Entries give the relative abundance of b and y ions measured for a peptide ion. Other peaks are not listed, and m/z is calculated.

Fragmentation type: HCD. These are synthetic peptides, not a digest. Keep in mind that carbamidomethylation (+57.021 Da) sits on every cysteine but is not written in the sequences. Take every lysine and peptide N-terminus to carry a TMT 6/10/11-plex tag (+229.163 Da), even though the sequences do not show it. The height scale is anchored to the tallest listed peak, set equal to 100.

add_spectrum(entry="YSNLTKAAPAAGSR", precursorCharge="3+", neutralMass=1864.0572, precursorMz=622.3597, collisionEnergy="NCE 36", mz_values=[175.12, 262.15, 319.17, 390.21, 393.23, 461.25, 480.27, 529.32, 558.30, 579.84, 583.35, 594.31, 618.87, 629.34, 636.39, 654.39, 693.41, 700.37, 702.92, 707.39, 736.92, 738.43, 773.95, 802.46, 808.44, 845.98, 1057.63], intensity_values=[43, 3, 4, 4, 21, 3, 8, 11, 52, 16, 27, 18, 53, 24, 11, 100, 9, 23, 4, 13, 51, 38, 20, 14, 8, 39, 5], ion=["y1", "y2", "y3", "y4", "b1", "y5", "b2", "y9++", "y6", "y10++", "b6++", "b3", "b7++", "y7", "y11++", "b8++", "y12++", "y8", "b9++", "b4", "y13++", "b10++", "b11++", "b12++", "b5", "b13++", "y9"])

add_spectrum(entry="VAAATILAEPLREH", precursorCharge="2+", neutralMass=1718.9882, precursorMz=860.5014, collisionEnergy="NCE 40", mz_values=[156.08, 285.12, 329.24, 400.28, 441.22, 471.31, 542.35, 643.40, 651.36, 718.45, 756.48, 780.40, 782.97, 851.44, 869.57, 940.60, 964.52, 1069.65, 1077.61, 1178.65, 1249.69, 1320.73, 1391.76, 1564.93], intensity_values=[41, 12, 100, 94, 8, 80, 51, 73, 72, 11, 45, 5, 4, 10, 32, 20, 16, 15, 7, 13, 10, 14, 23, 12], ion=["y1", "y2", "b1", "b2", "y3", "b3", "b4", "b5", "y5", "b12++", "b6", "y6", "b13++", "y7", "b7", "b8", "y8", "b9", "y9", "y10", "y11", "y12", "y13", "b13"])

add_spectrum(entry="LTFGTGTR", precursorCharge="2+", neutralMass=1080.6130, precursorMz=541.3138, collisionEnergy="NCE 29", mz_values=[175.12, 333.19, 343.25, 434.24, 444.30, 491.26, 591.37, 638.33, 648.39, 739.37, 749.44, 806.46, 907.51], intensity_values=[100, 7, 95, 6, 36, 21, 24, 36, 29, 98, 37, 42, 49], ion=["y1", "y3", "b1", "y4", "b2", "y5", "b3", "y6", "b4", "y7", "b5", "b6", "b7"])

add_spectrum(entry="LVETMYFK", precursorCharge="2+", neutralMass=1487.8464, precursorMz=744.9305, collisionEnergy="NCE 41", mz_values=[343.25, 376.28, 442.32, 523.34, 571.37, 672.41, 686.41, 803.45, 817.45, 918.50, 966.52, 1047.54, 1113.59, 1146.61], intensity_values=[100, 47, 41, 37, 53, 47, 26, 29, 13, 14, 12, 9, 3, 8], ion=["b1", "y1", "b2", "y2", "b3", "b4", "y3", "b5", "y4", "y5", "b6", "y6", "b7", "y7"])

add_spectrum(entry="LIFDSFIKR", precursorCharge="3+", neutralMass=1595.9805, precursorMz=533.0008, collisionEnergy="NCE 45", mz_values=[175.12, 266.69, 323.23, 343.25, 396.77, 440.28, 456.34, 497.80, 532.38, 571.33, 603.41, 627.87, 645.46, 711.94, 718.43, 792.53, 805.47, 879.56, 952.53, 994.59, 1065.62, 1141.66, 1254.74], intensity_values=[90, 3, 3, 100, 3, 78, 75, 3, 5, 7, 23, 13, 4, 5, 88, 3, 34, 18, 11, 11, 3, 15, 6], ion=["y1", "y2++", "y3++", "b1", "y4++", "y5++", "b2", "y6++", "y2", "y7++", "b3", "y8++", "y3", "b8++", "b4", "y4", "b5", "y5", "b6", "y6", "b7", "y7", "y8"])

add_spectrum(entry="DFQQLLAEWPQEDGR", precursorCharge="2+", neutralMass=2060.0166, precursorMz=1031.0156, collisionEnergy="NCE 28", mz_values=[175.12, 232.14, 345.20, 347.17, 476.21, 492.27, 544.24, 604.27, 620.32, 701.32, 748.38, 861.47, 887.40, 974.55, 1016.44, 1045.59, 1087.48, 1174.63, 1200.56, 1313.65, 1360.71, 1441.71, 1569.77, 1585.82, 1714.86, 1716.83, 1829.89, 1886.91], intensity_values=[8, 100, 43, 18, 6, 23, 2, 4, 35, 69, 52, 63, 68, 62, 25, 40, 52, 83, 40, 25, 33, 16, 10, 2, 3, 18, 15, 3], ion=["y1", "y2", "b1", "y3", "y4", "b2", "y9++", "y5", "b3", "y6", "b4", "b5", "y7", "b6", "y8", "b7", "y9", "b8", "y10", "y11", "b9", "y12", "y13", "b11", "b12", "y14", "b13", "b14"])

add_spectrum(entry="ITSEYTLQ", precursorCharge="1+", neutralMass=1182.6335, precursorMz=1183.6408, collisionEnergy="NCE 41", mz_values=[147.08, 260.16, 343.25, 444.30, 531.33, 660.38, 823.44, 924.49], intensity_values=[12, 3, 85, 62, 57, 100, 23, 5], ion=["y1", "y2", "b1", "b2", "b3", "b4", "b5", "b6"])

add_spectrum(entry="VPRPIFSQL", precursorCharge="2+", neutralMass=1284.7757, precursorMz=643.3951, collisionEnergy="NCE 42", mz_values=[132.10, 260.16, 329.24, 340.23, 347.19, 396.77, 470.30, 494.26, 513.82, 577.85, 582.39, 679.45, 704.40, 792.53, 860.50, 939.60, 957.55, 1026.63], intensity_values=[9, 8, 100, 4, 3, 7, 8, 3, 12, 14, 6, 1, 11, 3, 3, 2, 62, 4], ion=["y1", "y2", "b1", "b4++", "y3", "b5++", "b6++", "y4", "b7++", "b8++", "b3", "b4", "y6", "b5", "y7", "b6", "y8", "b7"])

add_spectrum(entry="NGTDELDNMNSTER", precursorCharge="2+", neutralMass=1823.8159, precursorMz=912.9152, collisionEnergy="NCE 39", mz_values=[175.12, 304.16, 344.21, 401.23, 405.21, 492.24, 502.28, 606.28, 617.31, 737.32, 746.35, 851.37, 859.44, 966.39, 974.46, 1079.48, 1088.51, 1208.52, 1219.55, 1323.55, 1333.59, 1424.60, 1481.62, 1650.71], intensity_values=[67, 10, 41, 16, 8, 13, 13, 8, 78, 9, 46, 100, 15, 10, 44, 12, 20, 23, 4, 5, 2, 2, 6, 3], ion=["y1", "y2", "b1", "b2", "y3", "y4", "b3", "y5", "b4", "y6", "b5", "y7", "b6", "y8", "b7", "y9", "b8", "y10", "b9", "y11", "b10", "y12", "y13", "b13"])

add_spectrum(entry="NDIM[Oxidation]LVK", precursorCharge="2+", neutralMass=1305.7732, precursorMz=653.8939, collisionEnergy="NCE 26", mz_values=[344.21, 376.28, 459.24, 475.34, 572.32, 588.43, 719.36, 735.46, 832.44, 848.55, 931.51, 963.57], intensity_values=[16, 69, 100, 17, 35, 20, 14, 23, 15, 44, 35, 11], ion=["b1", "y1", "b2", "y2", "b3", "y3", "b4", "y4", "b5", "y5", "b6", "y6"])

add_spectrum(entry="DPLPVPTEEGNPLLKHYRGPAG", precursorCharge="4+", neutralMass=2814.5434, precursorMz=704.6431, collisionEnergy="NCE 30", mz_values=[345.20, 442.25, 457.25, 479.96, 555.33, 557.82, 614.36, 620.32, 623.01, 652.39, 656.69, 670.90, 689.04, 719.43, 751.46, 757.37, 776.45, 804.96, 869.48, 934.00, 984.53, 1033.06, 1082.59, 1114.63, 1131.12], intensity_values=[9, 9, 1, 4, 100, 4, 3, 3, 1, 5, 2, 2, 76, 28, 63, 5, 5, 18, 13, 15, 17, 67, 2, 1, 1], ion=["b1", "b2", "y5", "y11+++", "b3", "y8++", "y9++", "y6", "y15+++", "b4", "y16+++", "y10++", "y17+++", "y11++", "b5", "y7", "y12++", "y13++", "y14++", "y15++", "y16++", "y17++", "y18++", "y8", "y19++"])

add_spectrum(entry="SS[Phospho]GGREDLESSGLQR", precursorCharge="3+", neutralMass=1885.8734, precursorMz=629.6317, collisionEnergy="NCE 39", mz_values=[175.12, 303.18, 317.20, 377.68, 473.28, 484.20, 499.71, 556.25, 560.32, 647.35, 673.84, 702.35, 736.32, 776.39, 889.47, 1004.50, 1133.54], intensity_values=[100, 10, 10, 6, 12, 4, 15, 5, 20, 58, 7, 18, 5, 33, 47, 10, 11], ion=["y1", "y2", "b1", "b5++", "y4", "b2", "b7++", "b8++", "y5", "y6", "y12++", "y13++", "b12++", "y7", "y8", "y9", "y10"])

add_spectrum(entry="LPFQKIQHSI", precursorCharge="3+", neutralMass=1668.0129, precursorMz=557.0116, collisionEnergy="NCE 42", mz_values=[110.07, 132.10, 219.13, 343.25, 356.19, 440.31, 536.85, 587.38, 593.39, 657.42, 715.43, 954.59], intensity_values=[78, 6, 8, 78, 11, 4, 100, 19, 35, 33, 5, 2], ion=["imm(H)", "y1", "y2", "b1", "y3", "b2", "b5++", "b3", "b6++", "b7++", "b4", "y6"])